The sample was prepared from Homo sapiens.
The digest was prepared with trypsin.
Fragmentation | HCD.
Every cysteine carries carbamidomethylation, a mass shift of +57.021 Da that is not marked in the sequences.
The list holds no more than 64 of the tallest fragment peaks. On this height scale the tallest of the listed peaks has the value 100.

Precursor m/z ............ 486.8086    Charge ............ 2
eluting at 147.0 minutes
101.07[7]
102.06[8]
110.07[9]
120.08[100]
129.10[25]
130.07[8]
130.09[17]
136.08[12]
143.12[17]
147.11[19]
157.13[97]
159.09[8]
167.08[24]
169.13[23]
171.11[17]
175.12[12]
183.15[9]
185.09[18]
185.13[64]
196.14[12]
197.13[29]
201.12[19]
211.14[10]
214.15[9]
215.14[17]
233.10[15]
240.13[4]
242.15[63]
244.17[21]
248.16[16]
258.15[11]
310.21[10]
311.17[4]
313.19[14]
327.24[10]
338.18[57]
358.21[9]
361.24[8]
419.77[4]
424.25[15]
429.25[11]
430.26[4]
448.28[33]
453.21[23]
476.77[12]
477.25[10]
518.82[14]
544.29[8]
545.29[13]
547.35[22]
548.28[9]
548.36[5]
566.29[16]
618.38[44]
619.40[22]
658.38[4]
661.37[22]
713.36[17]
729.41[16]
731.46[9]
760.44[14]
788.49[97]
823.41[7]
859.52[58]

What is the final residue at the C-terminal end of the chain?
K = lysine.

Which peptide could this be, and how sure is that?
#1 IAGLAVSLTK	0.99

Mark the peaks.
y1	147.11
y2	248.16
y3	361.24
y4	448.28
y5	547.35
y6	618.38
y8	788.49
y9	859.52
y9 2+	430.26
b2	185.13
b3	242.15
y1-H2O	129.10
y1-NH3	130.09
a2	157.13
a3	214.15
int GL-CO	143.12
int GL	171.11
int LT-H2O	197.13
int SL	201.12
int LT	215.14
int AVS-H2O	240.13
int AVS	258.15
int AGLA	313.19

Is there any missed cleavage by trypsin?
None present.

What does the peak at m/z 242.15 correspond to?
That's b3 at m/z 242.15, in other words the first 3 residues (IAG), charge 1+.

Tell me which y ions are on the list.
y1, y2, y3, y4, y5, y6, y8 and y9.